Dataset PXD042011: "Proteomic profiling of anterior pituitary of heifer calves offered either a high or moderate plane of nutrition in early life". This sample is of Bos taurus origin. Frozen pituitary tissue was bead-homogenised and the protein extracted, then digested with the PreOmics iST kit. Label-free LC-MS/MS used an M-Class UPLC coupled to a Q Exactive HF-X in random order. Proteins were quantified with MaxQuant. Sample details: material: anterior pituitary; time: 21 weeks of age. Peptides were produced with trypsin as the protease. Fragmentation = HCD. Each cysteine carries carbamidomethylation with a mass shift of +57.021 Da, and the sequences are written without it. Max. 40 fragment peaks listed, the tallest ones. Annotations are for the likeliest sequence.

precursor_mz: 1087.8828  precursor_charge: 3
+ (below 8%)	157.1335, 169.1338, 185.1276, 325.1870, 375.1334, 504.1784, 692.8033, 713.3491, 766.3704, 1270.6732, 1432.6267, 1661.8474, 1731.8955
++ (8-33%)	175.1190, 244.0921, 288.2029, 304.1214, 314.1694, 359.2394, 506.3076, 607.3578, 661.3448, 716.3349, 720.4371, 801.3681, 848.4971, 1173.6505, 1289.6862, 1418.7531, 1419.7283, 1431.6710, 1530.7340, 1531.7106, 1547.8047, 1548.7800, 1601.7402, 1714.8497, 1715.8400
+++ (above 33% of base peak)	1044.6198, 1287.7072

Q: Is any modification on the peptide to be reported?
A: No.

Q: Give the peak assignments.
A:
175.1190	y1 +R
288.2029	y2 +L
359.2394	y3 +A
506.3076	y4 +F
607.3578	y5 +T
720.4371	y6 +L
848.4971	y7 +Q
1044.6198	y9 +PV
1173.6505	y10 +E
1287.7072	y11 +N
1418.7531	y12 +M
1547.8047	y13 +E
1731.8955	y15 +AI
1431.6710	b13
716.3349	b13++
1530.7340	b14 +V
1714.8497	b16 +AI
1270.6732	y11-NH3
713.3491	b7-NH3
157.1335	int(AI-CO)
185.1276	int(AI)
244.0921	int(NE)
314.1694	int(AIE)
325.1870	int(PVQ)
375.1334	int(EMN)
504.1784	int(EMNE)
1715.8400	b16 isotope

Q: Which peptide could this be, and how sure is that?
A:
* LSQTSNVDKEEEAVAIEMNEPVQLTFALR, probability 0.99